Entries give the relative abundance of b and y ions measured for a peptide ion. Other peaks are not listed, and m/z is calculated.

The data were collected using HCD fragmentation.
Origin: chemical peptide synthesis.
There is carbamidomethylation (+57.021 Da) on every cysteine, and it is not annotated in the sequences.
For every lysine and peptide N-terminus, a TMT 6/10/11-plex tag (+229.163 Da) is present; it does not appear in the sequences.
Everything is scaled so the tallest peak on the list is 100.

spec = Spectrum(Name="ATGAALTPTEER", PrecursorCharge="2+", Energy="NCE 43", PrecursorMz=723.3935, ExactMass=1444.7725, mz=np.array([175.119, 301.207, 304.162, 402.255, 433.204, 459.276, 530.314, 534.252, 601.351, 631.305, 714.435, 732.352, 815.482, 845.436, 916.473, 987.511, 1044.532, 1142.625, 1145.580]), intensity=np.array([85, 49, 75, 17, 6, 26, 67, 1, 100, 25, 42, 8, 20, 5, 8, 3, 9, 1, 11]), ion=["y1", "b1", "y2", "b2", "y3", "b3", "b4", "y4", "b5", "y5", "b6", "y6", "b7", "y7", "y8", "y9", "y10", "b10", "y11"])

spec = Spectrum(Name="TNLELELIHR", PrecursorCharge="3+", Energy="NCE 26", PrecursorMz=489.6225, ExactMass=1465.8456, mz=np.array([156.593, 175.119, 213.135, 269.677, 312.178, 334.198, 390.740, 425.262, 445.261, 455.261, 538.346, 558.345, 646.874, 667.389, 687.387, 780.473, 800.472, 909.515, 929.514, 1042.598, 1155.682]), intensity=np.array([3, 15, 5, 13, 24, 9, 25, 46, 41, 3, 61, 63, 5, 67, 100, 49, 27, 8, 28, 6, 3]), ion=["y2 2+", "y1", "y3 2+", "y4 2+", "y2", "y5 2+", "y6 2+", "y3", "b2", "y7 2+", "y4", "b3", "b9 2+", "y5", "b4", "y6", "b5", "y7", "b6", "b7", "b8"])

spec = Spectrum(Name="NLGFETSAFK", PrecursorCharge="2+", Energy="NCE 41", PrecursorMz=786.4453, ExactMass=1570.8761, mz=np.array([344.213, 376.276, 457.297, 514.319, 523.344, 594.381, 661.387, 681.413, 782.461, 790.430, 891.477, 911.504, 978.509, 1049.547, 1058.572, 1115.593, 1196.615, 1228.677]), intensity=np.array([100, 50, 32, 38, 36, 19, 22, 22, 22, 31, 15, 11, 16, 12, 7, 18, 5, 8]), ion=["b1", "y1", "b2", "b3", "y2", "y3", "b4", "y4", "y5", "b5", "b6", "y6", "b7", "b8", "y7", "y8", "b9", "y9"])

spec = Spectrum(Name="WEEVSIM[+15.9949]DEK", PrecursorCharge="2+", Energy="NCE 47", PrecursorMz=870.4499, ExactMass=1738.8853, mz=np.array([376.276, 416.250, 505.318, 545.292, 620.345, 674.335, 773.403, 860.435, 973.519]), intensity=np.array([50, 74, 56, 88, 14, 100, 33, 23, 2]), ion=["y1", "b1", "y2", "b2", "y3", "b3", "b4", "b5", "b6"])

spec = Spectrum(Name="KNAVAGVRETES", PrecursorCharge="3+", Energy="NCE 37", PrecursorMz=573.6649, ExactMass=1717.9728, mz=np.array([106.050, 235.092, 294.218, 336.140, 351.239, 386.758, 436.292, 471.810, 500.321, 549.855, 587.428, 621.284, 627.906, 701.471, 742.951, 777.374, 807.472, 848.411, 871.577, 942.614, 947.479, 999.635, 1018.516, 1132.559]), intensity=np.array([8, 3, 28, 2, 48, 100, 70, 38, 76, 51, 3, 4, 1, 1, 2, 19, 2, 43, 3, 3, 18, 2, 10, 13]), ion=["y1", "y2", "b1 2+", "y3", "b2 2+", "b3 2+", "b4 2+", "b5 2+", "b6 2+", "b7 2+", "b1", "y5", "b8 2+", "b2", "b10 2+", "y7", "b11 2+", "y8", "b4", "b5", "y9", "b6", "y10", "y11"])

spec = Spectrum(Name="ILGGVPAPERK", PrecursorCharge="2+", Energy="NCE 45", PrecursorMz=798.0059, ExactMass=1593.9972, mz=np.array([343.254, 376.276, 415.258, 456.338, 463.785, 513.360, 532.377, 570.381, 626.882, 661.419, 669.450, 758.472, 766.502, 829.509, 837.540, 926.562, 1025.630, 1082.652, 1139.673, 1252.757]), intensity=np.array([100, 63, 1, 34, 5, 38, 27, 91, 1, 2, 43, 13, 2, 5, 9, 39, 4, 18, 26, 30]), ion=["b1", "y1", "y5 2+", "b2", "y6 2+", "b3", "y2", "b4", "y10 2+", "y3", "b5", "y4", "b6", "y5", "b7", "y6", "y7", "y8", "y9", "y10"])

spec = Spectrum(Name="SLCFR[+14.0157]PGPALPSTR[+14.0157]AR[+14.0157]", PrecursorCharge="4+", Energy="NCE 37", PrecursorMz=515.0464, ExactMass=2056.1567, mz=np.array([189.135, 260.172, 266.172, 317.202, 332.870, 358.214, 384.228, 414.756, 430.286, 450.275, 454.255, 489.956, 498.801, 527.312, 531.292, 575.838, 590.317, 600.005, 615.337, 671.879, 715.421, 737.385]), intensity=np.array([23, 8, 3, 6, 7, 23, 9, 7, 17, 6, 17, 3, 20, 31, 37, 100, 29, 5, 69, 34, 15, 15]), ion=["y1", "y2", "y4 2+", "b1", "y9 3+", "y6 2+", "y11 3+", "y7 2+", "b2", "y8 2+", "b5 2+", "y13 3+", "y9 2+", "y10 2+", "b7 2+", "y11 2+", "b3", "b14 3+", "b9 2+", "b10 2+", "y6", "b4"])

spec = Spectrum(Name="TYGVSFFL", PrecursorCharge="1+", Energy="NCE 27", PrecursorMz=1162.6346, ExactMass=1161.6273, mz=np.array([279.170, 331.218, 494.281, 551.303, 650.371, 737.403, 832.424, 884.472, 1031.540]), intensity=np.array([3, 27, 36, 34, 100, 71, 8, 84, 81]), ion=["y2", "b1", "b2", "b3", "b4", "b5", "y7", "b6", "b7"])

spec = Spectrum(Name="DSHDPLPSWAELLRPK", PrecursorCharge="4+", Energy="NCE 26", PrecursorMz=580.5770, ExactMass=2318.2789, mz=np.array([285.148, 342.661, 345.197, 376.276, 391.188, 447.730, 473.328, 475.952, 492.824, 528.342, 545.998, 569.288, 584.340, 621.382, 659.037, 664.898, 684.315, 713.424, 769.966, 818.493, 876.006, 894.452]), intensity=np.array([3, 27, 1, 2, 23, 37, 1, 25, 1, 2, 5, 3, 1, 4, 1, 6, 15, 100, 3, 17, 1, 8]), ion=["b3 2+", "b4 2+", "b1", "y1", "b5 2+", "b6 2+", "y2", "y10 3+", "y6 2+", "y7 2+", "y12 3+", "b3", "y13 3+", "y8 2+", "y15 3+", "y9 2+", "b4", "y10 2+", "y11 2+", "y12 2+", "y13 2+", "b6"])

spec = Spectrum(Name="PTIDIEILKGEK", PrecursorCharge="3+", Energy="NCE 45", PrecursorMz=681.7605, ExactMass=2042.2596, mz=np.array([327.223, 376.276, 428.271, 460.302, 505.318, 516.845, 541.355, 562.340, 573.387, 637.908, 656.382, 694.450, 741.471, 751.963, 769.466, 808.505, 834.503, 859.029, 898.508, 919.598, 1011.592, 1032.682, 1124.676, 1145.766, 1274.808, 1387.892, 1502.919]), intensity=np.array([2, 47, 34, 6, 11, 7, 14, 54, 6, 3, 100, 9, 8, 2, 26, 2, 2, 2, 57, 16, 20, 12, 11, 6, 6, 2, 4]), ion=["b1", "y1", "b2", "y4 2+", "y2", "y5 2+", "b3", "y3", "y6 2+", "y7 2+", "b4", "y8 2+", "b9 2+", "y9 2+", "b5", "y10 2+", "b11 2+", "y11 2+", "b6", "y4", "b7", "y5", "b8", "y6", "y7", "y8", "y9"])

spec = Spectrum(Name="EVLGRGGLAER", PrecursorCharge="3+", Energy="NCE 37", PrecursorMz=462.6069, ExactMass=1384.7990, mz=np.array([175.119, 304.162, 359.213, 375.199, 379.717, 392.748, 408.228, 421.258, 449.769, 458.281, 464.770, 488.283, 506.311, 514.304, 541.830, 545.304, 571.365, 602.326, 606.351, 628.387, 815.448, 898.531, 1027.601]), intensity=np.array([93, 6, 63, 29, 2, 14, 8, 3, 16, 100, 12, 11, 36, 42, 45, 22, 38, 98, 42, 23, 3, 6, 11]), ion=["y1", "y2", "b1", "y3", "y7 2+", "b5 2+", "y8 2+", "b6 2+", "b7 2+", "b2", "y9 2+", "y4", "b8 2+", "y10 2+", "b9 2+", "y5", "b3", "y6", "b10 2+", "b4", "y8", "b7", "y10"])

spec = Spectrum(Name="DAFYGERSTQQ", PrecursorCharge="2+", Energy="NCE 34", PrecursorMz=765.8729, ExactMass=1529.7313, mz=np.array([147.076, 275.135, 345.197, 376.183, 416.234, 463.215, 534.769, 563.303, 578.285, 619.316, 628.809, 692.838, 726.366, 748.358, 783.387, 805.380, 912.430, 968.443, 1115.512, 1186.549]), intensity=np.array([17, 7, 100, 3, 42, 2, 20, 52, 5, 18, 6, 26, 31, 5, 22, 15, 22, 17, 12, 46]), ion=["y1", "y2", "b1", "y3", "b2", "y4", "b7 2+", "b3", "b8 2+", "y5", "b9 2+", "b10 2+", "b4", "y6", "b5", "y7", "b6", "y8", "y9", "y10"])

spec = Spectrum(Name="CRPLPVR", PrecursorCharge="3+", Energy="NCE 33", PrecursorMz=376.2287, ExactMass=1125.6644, mz=np.array([175.119, 186.124, 273.655, 274.187, 291.192, 322.181, 369.243, 371.240, 378.723, 390.201, 427.249, 476.784, 484.324, 546.302, 581.377]), intensity=np.array([60, 8, 49, 5, 4, 5, 4, 100, 60, 18, 21, 23, 8, 2, 54]), ion=["y1", "y3 2+", "b2 2+", "y2", "y5 2+", "b3 2+", "y6 2+", "y3", "b4 2+", "b1", "b5 2+", "b6 2+", "y4", "b2", "y5"])

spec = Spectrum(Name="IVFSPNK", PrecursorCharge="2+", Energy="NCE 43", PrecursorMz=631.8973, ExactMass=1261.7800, mz=np.array([343.254, 376.276, 442.323, 490.319, 587.371, 589.391, 674.403, 676.423, 821.472, 887.519, 920.540]), intensity=np.array([100, 31, 66, 11, 81, 34, 38, 26, 22, 2, 18]), ion=["b1", "y1", "b2", "y2", "y3", "b3", "y4", "b4", "y5", "b6", "y6"])